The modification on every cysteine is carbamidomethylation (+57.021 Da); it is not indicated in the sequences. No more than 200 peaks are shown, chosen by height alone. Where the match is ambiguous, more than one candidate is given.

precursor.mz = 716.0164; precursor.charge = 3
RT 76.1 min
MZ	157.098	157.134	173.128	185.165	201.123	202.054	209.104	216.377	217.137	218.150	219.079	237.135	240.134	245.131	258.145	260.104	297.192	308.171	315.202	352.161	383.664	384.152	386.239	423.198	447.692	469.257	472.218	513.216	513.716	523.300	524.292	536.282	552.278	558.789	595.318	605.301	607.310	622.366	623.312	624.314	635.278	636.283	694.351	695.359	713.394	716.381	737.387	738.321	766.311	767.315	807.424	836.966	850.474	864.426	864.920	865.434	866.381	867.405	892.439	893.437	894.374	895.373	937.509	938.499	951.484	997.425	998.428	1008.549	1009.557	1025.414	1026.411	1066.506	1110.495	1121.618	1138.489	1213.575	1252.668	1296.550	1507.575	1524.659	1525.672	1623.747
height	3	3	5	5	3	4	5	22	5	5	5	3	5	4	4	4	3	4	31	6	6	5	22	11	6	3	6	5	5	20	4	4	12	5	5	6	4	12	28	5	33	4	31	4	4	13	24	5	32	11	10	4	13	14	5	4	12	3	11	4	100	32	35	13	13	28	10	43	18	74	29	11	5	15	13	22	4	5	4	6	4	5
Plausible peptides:
1. ARDEYMQMLASIDVHAPAK: 99%
Mods: none; Calculated monoisotopic mass: 2145.0347 Da; Error: -3.4 ppm; Intensity explained: 71%; Bond coverage: 14 of 18; Observed mass: 2145.027 Da
Fragment annotation:
201.123,y2-NH3
209.104,internal HA
217.137,internal ML-CO
218.150,y2
237.135,internal VH
240.134,internal APA
245.131,internal ML
260.104,internal MQ
297.192,y3-H2O
308.171,internal VHA
315.202,y3
352.161,internal DVH
383.664,b6++
386.239,y4
423.198,internal DVHA
447.692,b7++
469.257,y9++
472.218,b4
513.216,b8++
513.716,b8++ M+1
523.300,y5
622.366,y6
635.278,b5
636.283,b5 M+1
737.387,y7
738.321,a6
766.311,b6
767.315,b6 M+1
850.474,y8
866.381,a7
894.374,b7
895.373,b7 M+1
937.509,y9
997.425,a8
998.428,a8 M+1
1008.549,y10
1009.557,y10 M+1
1025.414,b8
1026.411,b8 M+1
1121.618,y11
1138.489,b9
1252.668,y12
1296.550,b11
1524.659,b13
1525.672,b13 M+1
1623.747,b14

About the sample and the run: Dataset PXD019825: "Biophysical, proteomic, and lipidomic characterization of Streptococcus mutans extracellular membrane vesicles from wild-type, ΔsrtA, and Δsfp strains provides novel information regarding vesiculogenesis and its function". Sample source (organism): Streptococcus mutans serotype C. Recorded for this sample: material: cytoplasmic membrane; medium: Terleckyj defined medium; genotype: srtA deletion. The digestion used trypsin. Recorded on Q Exactive HF.